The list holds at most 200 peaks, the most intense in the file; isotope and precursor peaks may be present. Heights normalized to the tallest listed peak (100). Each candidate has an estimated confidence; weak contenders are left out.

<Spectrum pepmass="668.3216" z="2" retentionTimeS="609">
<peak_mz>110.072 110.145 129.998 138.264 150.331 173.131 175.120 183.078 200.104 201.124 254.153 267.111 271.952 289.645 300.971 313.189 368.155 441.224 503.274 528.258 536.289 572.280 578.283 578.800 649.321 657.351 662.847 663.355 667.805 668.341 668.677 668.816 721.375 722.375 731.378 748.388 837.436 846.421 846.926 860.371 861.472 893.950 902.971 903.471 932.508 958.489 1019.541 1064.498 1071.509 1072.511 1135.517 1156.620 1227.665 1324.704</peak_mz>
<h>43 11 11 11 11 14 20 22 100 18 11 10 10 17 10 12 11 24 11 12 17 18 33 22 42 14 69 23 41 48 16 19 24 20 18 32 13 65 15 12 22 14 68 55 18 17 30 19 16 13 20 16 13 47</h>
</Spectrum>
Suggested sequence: VTADNNGQIM[+15.9949]TR
Confidence: fairly high
Molecular formula: C52H90N18O21S
Calculated mass: 1334.6249 Da
Precursor mass error: +2.8 ppm
Matched intensity: 12%
Cleavages seen: 5 of 11
Protein: Lipoprotein (C3Y92_17900, A0A4P6I4T0)
Protein positions: 143-154
Fragment assignments:
173.13 a2
175.12 y1
201.12 b2
254.15 b3-H2O
536.29 y4
721.38 y6
722.38 y6 M+1
1064.50 y9
1135.52 y10
Likely interfering peptide: AQLTEHPAHSALVAHHER, 3+, precursor 668.68. Ions: b2 200.10, b3 313.19, y3 441.22, y4 578.28, y5 649.32, y6 748.39, y7 861.47, y8 932.51, y9 1019.54, y12 1324.70

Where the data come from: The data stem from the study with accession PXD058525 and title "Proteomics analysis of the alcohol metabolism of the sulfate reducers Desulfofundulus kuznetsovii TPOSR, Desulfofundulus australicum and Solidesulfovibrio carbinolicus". Experimental condition: material: cells; genotype: wild type; treatment: electron donor: methanol; dose: 20 mM; medium: sulfate basal medium with cobalt and vitamin B12; time: mid-exponential phase. The proteins were cleaved with trypsin. Acquisition: HCD on Orbitrap Exploris 480.